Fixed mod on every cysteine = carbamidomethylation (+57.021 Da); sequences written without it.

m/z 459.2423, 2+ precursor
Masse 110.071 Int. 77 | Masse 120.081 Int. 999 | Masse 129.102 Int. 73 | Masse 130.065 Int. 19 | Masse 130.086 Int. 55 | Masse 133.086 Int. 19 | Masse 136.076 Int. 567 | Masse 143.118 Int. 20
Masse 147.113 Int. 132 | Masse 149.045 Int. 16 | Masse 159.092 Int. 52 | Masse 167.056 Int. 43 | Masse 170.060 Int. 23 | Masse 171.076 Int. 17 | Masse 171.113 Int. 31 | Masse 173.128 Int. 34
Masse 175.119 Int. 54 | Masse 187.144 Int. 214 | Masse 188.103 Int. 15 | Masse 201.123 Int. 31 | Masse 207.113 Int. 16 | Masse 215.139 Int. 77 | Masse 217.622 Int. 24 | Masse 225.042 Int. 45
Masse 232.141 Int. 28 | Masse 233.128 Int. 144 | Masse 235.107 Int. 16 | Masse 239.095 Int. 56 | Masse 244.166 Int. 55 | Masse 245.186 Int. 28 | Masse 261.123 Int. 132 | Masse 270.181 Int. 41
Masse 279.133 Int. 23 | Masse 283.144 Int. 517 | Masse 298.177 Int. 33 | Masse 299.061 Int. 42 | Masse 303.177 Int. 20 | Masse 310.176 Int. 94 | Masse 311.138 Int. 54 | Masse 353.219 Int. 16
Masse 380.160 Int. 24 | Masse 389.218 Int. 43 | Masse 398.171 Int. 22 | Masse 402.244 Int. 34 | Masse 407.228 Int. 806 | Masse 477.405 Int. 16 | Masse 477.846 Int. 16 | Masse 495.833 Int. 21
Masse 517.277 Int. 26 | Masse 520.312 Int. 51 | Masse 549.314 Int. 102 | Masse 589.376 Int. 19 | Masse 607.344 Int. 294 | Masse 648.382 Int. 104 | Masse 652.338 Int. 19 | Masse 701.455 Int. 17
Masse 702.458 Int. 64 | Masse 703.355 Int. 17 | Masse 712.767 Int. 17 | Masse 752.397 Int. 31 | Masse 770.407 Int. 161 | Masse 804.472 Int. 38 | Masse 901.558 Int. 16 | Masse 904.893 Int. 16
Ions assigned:
ion	m/z
immonium F	120.081
y1-H2O	129.102
y1-NH3	130.086
immonium Y	136.076
y1	147.113
int SL-CO	173.128
int SL	201.123
int PY-CO	233.128
int PY	261.123
a2	283.144
int SLP	298.177
y2	310.176
b2	311.138
b3-H2O	380.160
y3-H2O	389.218
b3	398.171
y3	407.228
y4	520.312
y5	607.344
y6-H2O	752.397
y6	770.407
Candidates, best first: {"FYSLPYK": "99%"}
PTMs: none
Theoretical neutral mass: 916.4695 Da
Precursor error: +0.6 ppm
Share of listed intensity explained: 73%
Bond coverage: 6 of 6
Taxon: Phaffia rhodozyma
Stretches of unproven order: none
Apparently also in the isolation window: LGVVFVAGR [z=2] - b2 171.113, y1 175.119, y2 232.141, b3 270.181, y3 303.177, y4 402.244, y5 549.314, y6 648.382, y8 804.472

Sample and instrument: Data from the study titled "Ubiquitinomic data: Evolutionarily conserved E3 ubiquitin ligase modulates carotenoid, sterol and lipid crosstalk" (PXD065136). The sample was obtained from Phaffia rhodozyma. Sample details: strain: CBS 6938; material: cells; time: 12 h culture; extract: K-ε-GG ubiquitin remnant peptide enrichment. The peptides come from proteins digested with trypsin. Recorded with HCD fragmentation (instrument: Q Exactive HF-X).